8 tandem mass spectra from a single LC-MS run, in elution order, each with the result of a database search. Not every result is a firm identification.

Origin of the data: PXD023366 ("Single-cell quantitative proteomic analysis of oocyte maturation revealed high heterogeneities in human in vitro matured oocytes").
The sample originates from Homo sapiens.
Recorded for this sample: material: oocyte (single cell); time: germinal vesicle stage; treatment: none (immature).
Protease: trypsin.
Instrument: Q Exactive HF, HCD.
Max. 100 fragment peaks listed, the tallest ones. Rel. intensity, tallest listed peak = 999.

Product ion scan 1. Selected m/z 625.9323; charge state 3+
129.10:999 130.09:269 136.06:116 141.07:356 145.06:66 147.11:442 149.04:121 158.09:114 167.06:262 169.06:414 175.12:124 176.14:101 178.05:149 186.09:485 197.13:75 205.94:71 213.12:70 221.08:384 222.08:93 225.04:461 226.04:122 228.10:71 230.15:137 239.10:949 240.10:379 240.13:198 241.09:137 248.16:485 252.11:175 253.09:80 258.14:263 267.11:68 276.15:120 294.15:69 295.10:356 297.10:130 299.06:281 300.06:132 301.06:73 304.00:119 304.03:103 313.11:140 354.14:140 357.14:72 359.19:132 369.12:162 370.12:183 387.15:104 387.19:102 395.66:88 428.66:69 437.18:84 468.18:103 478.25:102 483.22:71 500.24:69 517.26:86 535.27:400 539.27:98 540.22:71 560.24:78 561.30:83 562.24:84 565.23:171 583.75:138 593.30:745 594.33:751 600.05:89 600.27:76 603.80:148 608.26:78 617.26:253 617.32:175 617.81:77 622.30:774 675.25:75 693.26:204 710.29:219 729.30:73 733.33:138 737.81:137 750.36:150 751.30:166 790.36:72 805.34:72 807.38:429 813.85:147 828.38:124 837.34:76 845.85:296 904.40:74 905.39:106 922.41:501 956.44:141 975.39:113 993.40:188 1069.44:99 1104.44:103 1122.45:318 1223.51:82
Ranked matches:
1. ANSEHNGPM(+15.99)DGQSGTETK, 0.99
Modifications: oxidation on M9
Chemical formula: C72H114N24O33S
Matched intensity: 41%
Taxon: Homo sapiens
Identified fragments:
m/z 129.10: y1-H2O
m/z 130.09: y1-NH3
m/z 147.11: y1
m/z 158.09: a2
m/z 169.06: b2-NH3
m/z 186.09: b2
m/z 230.15: y2-H2O
m/z 248.16: y2
m/z 354.14: internal SEH
m/z 359.19: y3-H2O
m/z 395.66: b8-NH3^2+
m/z 468.18: internal NSEH
m/z 478.25: y4
m/z 517.26: y5-H2O
m/z 535.27: y5
m/z 583.75: y11^2+
m/z 622.30: y6
m/z 693.26: b7-NH3
m/z 710.29: b7
m/z 729.30: y14-NH3^2+
m/z 733.33: y7-NH3
m/z 737.81: y14^2+
m/z 750.36: y7
m/z 790.36: y8-NH3
m/z 807.38: y8
m/z 813.85: y16-CH4SO^2+
m/z 837.34: y16-NH3^2+
m/z 845.85: y16^2+
m/z 904.40: y9-H2O
m/z 905.39: y9-NH3
m/z 922.41: y9
m/z 1069.44: y10
m/z 1223.51: y12

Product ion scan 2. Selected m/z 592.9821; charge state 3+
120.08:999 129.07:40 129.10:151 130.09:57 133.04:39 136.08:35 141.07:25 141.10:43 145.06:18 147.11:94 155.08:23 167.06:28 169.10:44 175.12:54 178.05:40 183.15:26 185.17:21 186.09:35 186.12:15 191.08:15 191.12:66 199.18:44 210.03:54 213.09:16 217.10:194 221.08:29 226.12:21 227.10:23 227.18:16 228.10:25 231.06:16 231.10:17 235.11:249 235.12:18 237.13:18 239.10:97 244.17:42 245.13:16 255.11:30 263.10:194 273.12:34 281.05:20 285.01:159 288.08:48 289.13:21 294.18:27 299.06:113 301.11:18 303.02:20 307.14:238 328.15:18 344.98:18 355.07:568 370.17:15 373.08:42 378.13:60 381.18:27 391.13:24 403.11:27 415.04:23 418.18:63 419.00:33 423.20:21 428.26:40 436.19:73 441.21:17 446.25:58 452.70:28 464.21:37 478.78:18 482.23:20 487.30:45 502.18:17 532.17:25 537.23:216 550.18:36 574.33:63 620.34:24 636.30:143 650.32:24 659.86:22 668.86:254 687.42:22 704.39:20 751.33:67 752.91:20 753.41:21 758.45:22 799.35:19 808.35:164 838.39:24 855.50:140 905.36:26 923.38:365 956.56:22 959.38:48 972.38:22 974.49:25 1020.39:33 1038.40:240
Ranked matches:
1. AGGSPAPGPETPAISPSKR, 0.90
Modifications: none
Chemical formula: C76H125N23O26
Matched intensity: 14%
Taxon: Homo sapiens
Identified fragments:
m/z 129.07: b2
m/z 175.12: y1
m/z 186.09: b3
m/z 245.13: a4
m/z 255.11: b4-H2O
m/z 273.12: b4
m/z 370.17: b5
m/z 423.20: b6-H2O
m/z 428.26: y8^2+
m/z 441.21: b6
m/z 478.78: y9^2+
m/z 487.30: y4
m/z 574.33: y5
m/z 620.34: y12^2+
m/z 659.86: y13-H2O^2+
m/z 668.86: y13^2+
m/z 687.42: y6
m/z 704.39: y14^2+
m/z 752.91: y15^2+
m/z 753.41: y15^2+ 13C
m/z 758.45: y7
m/z 855.50: y8
m/z 956.56: y9
Likely co-fragmented peptide: FDDGDVTEC(+57.02)K (2+, m/z 593.24): y1 147.11, b2 263.10, y2 307.14, b3 378.13, y3 436.19, y4 537.23, b5 550.18, y5 636.30, y6 751.33, y7 808.35, y8 923.38, y9 1038.40

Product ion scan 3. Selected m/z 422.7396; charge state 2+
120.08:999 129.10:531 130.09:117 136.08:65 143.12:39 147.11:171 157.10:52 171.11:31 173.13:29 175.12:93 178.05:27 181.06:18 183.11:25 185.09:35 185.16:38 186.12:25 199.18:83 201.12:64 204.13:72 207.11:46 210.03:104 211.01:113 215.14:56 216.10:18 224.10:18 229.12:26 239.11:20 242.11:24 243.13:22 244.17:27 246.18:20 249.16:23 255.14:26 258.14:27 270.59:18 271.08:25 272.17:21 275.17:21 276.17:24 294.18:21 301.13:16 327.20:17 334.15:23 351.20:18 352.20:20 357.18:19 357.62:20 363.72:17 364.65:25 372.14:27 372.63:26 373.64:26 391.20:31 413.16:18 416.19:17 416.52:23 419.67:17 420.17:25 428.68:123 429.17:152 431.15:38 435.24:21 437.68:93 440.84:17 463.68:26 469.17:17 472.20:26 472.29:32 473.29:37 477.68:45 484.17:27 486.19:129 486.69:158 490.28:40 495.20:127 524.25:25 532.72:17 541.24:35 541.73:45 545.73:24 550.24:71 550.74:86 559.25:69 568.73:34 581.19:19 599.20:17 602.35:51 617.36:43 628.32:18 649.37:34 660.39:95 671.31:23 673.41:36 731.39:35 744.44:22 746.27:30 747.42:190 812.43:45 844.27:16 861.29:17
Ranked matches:
1. IELDQVK, 0.65
2. PSGLIMAR, 0.10
More than one sequence is compatible with the scan.
Identified fragments for the leading candidate:
m/z 129.10: y1-H2O
m/z 130.09: y1-NH3
m/z 147.11: y1
m/z 215.14: a2
m/z 243.13: b2
m/z 246.18: y2
m/z 602.35: y5
m/z 731.39: y6

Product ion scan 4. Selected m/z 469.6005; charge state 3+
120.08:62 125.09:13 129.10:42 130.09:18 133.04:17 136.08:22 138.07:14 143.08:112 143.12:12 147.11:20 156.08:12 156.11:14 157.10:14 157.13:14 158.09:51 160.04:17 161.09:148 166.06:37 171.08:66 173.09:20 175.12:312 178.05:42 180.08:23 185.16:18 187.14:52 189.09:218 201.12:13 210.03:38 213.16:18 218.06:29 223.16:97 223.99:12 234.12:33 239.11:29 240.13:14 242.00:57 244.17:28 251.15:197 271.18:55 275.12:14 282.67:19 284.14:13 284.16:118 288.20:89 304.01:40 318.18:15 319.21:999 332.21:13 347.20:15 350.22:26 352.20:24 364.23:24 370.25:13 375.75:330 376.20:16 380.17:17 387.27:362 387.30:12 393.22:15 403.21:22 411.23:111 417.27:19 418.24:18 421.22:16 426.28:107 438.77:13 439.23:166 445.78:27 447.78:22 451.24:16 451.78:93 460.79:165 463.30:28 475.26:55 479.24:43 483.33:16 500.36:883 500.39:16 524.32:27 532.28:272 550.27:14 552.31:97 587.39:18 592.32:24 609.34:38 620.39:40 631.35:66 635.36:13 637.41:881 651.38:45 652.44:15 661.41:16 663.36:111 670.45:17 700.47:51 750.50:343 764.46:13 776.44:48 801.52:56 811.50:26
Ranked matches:
1. AGHNVIALVGGATAR, 0.90
Modifications: none
Chemical formula: C60H103N21O18
Matched intensity: 13%
Taxon: Homo sapiens
Identified fragments:
m/z 158.09: y1-NH3
m/z 175.12: y1
m/z 347.20: y3
m/z 380.17: b4
m/z 418.24: y4
m/z 451.24: a5
m/z 475.26: y5
m/z 479.24: b5
m/z 532.28: y6
m/z 592.32: b6
m/z 631.35: y7
m/z 635.36: a7
m/z 663.36: b7
m/z 776.44: b8
Likely co-fragmented peptide: HTLLSLVR (2+, m/z 469.79): b2 239.11, b3 352.20, y3 387.27, b5 552.31, y5 587.39, y6 700.47, b7 764.46, y7 801.52

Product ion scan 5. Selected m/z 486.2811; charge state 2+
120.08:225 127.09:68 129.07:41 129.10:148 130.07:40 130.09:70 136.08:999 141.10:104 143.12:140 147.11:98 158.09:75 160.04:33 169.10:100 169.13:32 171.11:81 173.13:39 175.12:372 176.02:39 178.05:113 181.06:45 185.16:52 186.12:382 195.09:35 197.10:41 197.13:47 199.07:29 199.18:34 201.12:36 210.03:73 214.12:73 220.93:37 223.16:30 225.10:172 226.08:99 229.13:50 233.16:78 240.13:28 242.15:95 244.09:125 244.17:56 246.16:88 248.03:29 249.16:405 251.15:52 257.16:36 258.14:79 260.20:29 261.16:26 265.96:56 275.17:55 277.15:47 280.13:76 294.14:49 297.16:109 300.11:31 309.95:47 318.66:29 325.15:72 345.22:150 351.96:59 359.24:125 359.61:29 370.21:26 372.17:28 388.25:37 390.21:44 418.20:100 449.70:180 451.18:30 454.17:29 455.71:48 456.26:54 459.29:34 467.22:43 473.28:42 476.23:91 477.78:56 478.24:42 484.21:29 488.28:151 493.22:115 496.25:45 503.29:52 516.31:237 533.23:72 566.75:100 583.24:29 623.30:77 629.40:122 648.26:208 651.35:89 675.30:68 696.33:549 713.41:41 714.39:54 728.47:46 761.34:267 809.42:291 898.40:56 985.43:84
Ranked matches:
1. ENVLGALQK, 0.90
Modifications: none
Chemical formula: C42H74N12O14
Matched intensity: 13%
Taxon: Homo sapiens
Identified fragments:
m/z 129.10: y1-H2O
m/z 130.09: y1-NH3
m/z 147.11: y1
m/z 226.08: b2-H2O
m/z 244.09: b2
m/z 257.16: y2-H2O
m/z 258.14: y2-NH3
m/z 275.17: y2
m/z 325.15: b3-H2O
m/z 388.25: y3
m/z 459.29: y4
m/z 516.31: y5
m/z 629.40: y6
m/z 728.47: y7
Likely co-fragmented peptide: NVLFSHLDDNER (3+, m/z 486.90): y1 175.12, b2 214.12, y3 418.20, y4 533.23, y5 648.26, y6 761.34, y7 898.40, y8 985.43

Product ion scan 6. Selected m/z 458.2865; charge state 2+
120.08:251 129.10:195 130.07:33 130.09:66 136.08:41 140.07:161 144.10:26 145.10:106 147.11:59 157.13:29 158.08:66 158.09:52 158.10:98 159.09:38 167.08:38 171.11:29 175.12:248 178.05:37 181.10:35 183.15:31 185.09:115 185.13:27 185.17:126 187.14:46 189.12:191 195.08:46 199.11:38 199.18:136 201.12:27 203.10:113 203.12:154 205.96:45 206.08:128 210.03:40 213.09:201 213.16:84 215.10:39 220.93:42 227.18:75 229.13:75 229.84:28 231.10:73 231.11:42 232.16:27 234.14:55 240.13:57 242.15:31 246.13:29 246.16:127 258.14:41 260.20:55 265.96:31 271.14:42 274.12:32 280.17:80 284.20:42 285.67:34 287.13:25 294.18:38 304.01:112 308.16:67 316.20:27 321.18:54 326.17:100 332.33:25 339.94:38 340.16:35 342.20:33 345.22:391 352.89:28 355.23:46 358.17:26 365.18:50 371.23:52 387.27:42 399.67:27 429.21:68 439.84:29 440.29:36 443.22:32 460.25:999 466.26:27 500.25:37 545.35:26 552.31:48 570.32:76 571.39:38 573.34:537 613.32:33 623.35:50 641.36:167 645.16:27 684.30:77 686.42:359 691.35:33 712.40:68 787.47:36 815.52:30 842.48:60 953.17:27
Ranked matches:
1. KELTVAVR, 0.85
Modifications: none
Chemical formula: C40H74N12O12
Matched intensity: 11%
Taxon: Homo sapiens
Identified fragments:
m/z 158.09: y1-NH3
m/z 175.12: y1
m/z 240.13: b2-H2O
m/z 258.14: b2
m/z 345.22: y3
m/z 371.23: b3
m/z 545.35: y5
m/z 787.47: y7

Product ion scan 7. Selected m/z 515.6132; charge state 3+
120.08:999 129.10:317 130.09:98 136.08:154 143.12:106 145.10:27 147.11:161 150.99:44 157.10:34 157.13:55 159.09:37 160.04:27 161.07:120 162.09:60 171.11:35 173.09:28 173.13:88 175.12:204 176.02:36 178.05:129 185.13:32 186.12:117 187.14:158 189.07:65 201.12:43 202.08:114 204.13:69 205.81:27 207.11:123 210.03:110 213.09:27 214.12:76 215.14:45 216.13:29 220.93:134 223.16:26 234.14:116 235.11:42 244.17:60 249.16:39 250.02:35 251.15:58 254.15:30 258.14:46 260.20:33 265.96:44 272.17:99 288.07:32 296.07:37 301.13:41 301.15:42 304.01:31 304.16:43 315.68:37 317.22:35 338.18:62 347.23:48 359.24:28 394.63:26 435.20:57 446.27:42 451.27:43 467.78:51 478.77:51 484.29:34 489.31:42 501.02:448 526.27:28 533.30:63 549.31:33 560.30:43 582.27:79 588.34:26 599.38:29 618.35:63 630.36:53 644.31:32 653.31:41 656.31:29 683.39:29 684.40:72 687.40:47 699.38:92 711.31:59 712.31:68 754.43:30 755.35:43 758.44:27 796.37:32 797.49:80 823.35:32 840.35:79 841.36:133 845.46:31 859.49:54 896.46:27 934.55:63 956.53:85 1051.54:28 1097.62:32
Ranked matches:
1. FSNVYHLSIHISK, 0.99
Modifications: none
Chemical formula: C72H109N19O19
Matched intensity: 36%
Taxon: Homo sapiens
Identified fragments:
m/z 120.08: imm. F
m/z 129.10: y1-H2O
m/z 130.09: y1-NH3
m/z 136.08: imm. Y
m/z 147.11: y1
m/z 207.11: a2
m/z 216.13: y2-H2O
m/z 234.14: y2
m/z 235.11: b2
m/z 301.15: internal SNV
m/z 338.18: internal HLS
m/z 347.23: y3
m/z 451.27: internal HLSI
m/z 467.78: y8^2+
m/z 484.29: y4
m/z 549.31: y9^2+
m/z 684.40: y6
m/z 699.38: y12^2+
m/z 797.49: y7
m/z 934.55: y8
m/z 1097.62: y9
Likely co-fragmented peptide: GMEEFMER (2+, m/z 514.71): y1 175.12, b2 189.07, y2 304.16, y3 435.20, y4 582.27, y5 711.31, y6 840.35

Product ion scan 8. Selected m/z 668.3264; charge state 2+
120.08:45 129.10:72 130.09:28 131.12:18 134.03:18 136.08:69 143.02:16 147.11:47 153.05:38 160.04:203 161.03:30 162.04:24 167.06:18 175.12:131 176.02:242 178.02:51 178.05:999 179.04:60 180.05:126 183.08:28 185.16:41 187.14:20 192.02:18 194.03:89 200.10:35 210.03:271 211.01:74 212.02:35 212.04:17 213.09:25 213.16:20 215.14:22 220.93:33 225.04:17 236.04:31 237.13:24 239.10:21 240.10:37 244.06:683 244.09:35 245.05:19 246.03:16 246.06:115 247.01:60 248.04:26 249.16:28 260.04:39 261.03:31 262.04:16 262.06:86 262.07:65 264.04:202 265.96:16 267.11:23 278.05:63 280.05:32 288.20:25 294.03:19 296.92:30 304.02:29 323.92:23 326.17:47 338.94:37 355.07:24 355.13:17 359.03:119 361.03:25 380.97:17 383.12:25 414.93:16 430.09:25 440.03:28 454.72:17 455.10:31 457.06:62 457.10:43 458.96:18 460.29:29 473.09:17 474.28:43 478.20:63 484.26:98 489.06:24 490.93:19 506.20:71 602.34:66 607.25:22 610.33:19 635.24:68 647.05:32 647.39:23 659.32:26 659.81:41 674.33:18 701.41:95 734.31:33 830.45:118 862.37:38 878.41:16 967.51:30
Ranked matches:
1. (-17.03)-QQEHEVQWLR, 0.90
Modifications: cyclisation to pyroglutamate on the N-terminus
Chemical formula: C59H86N18O18
Matched intensity: 16%
Taxon: Homo sapiens
Identified fragments:
m/z 175.12: y1
m/z 240.10: b2
m/z 288.20: y2
m/z 474.28: y3
m/z 478.20: a4
m/z 484.26: y7^2+
m/z 506.20: b4
m/z 602.34: y4
m/z 607.25: a5
m/z 635.24: b5
m/z 659.32: parent-H2O^2+
m/z 659.81: parent-NH3^2+
m/z 701.41: y5
m/z 734.31: b6
m/z 830.45: y6
m/z 862.37: b7
m/z 967.51: y7